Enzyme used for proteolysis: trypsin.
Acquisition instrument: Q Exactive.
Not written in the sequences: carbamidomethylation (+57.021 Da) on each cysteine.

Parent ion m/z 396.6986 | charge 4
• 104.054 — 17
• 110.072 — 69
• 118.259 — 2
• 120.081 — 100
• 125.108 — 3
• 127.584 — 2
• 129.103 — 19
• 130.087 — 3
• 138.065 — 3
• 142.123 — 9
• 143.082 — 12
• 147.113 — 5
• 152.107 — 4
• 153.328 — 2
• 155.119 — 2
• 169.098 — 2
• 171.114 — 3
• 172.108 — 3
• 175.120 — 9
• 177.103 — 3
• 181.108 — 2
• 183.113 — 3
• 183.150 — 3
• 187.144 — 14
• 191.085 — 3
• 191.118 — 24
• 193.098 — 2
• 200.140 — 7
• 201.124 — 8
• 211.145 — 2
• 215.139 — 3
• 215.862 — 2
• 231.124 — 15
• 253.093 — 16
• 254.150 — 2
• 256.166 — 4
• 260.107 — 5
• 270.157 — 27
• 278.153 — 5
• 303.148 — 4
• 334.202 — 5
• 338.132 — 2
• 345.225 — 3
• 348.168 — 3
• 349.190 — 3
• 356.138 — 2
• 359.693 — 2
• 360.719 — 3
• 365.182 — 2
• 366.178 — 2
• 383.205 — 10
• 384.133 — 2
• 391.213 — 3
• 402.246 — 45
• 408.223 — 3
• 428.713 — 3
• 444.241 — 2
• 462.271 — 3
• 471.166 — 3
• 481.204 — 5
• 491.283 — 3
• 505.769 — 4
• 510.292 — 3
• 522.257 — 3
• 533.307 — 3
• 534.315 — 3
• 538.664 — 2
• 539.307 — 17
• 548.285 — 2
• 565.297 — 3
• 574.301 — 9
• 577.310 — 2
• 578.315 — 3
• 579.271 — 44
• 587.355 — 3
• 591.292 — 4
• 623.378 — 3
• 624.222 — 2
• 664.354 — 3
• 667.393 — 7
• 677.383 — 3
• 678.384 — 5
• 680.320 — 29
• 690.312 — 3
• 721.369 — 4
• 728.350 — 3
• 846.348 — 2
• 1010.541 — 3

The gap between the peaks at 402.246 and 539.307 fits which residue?
For a gap of 137.061, the match is histidine (H), with residue mass 137.059.

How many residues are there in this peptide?
The peptide is 14 residues long.

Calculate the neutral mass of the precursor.
1582.765 Da, obtained as 4 × (m/z − 1.00728).

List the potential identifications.
AFSMHDIDKHGIGR
ID confidence: very high, 99%
Close rivals: nothing close

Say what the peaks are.
104.054 [imm(M)], 110.072 [imm(H)], 120.081 [imm(F)], 171.114 [int(GI)], 175.120 [y1], 191.118 [a2], 253.093 [int(HD)], 270.157 [y5++], 278.153 [a3], 334.202 [y6++], 345.225 [y3], 356.138 [int(SMH)], 366.178 [int(HDI)], 383.205 [y10+++], 384.133 [int(MHD)], 402.246 [y4], 471.166 [int(SMHD)], 481.204 [int(HDID)], 505.769 [y9++], 539.307 [y5], 565.297 [y10-H2O++], 574.301 [y10++], 667.393 [y6], 1010.541 [y9]

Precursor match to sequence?
A theoretical m/z of 396.6991 puts the error at -1.4 ppm.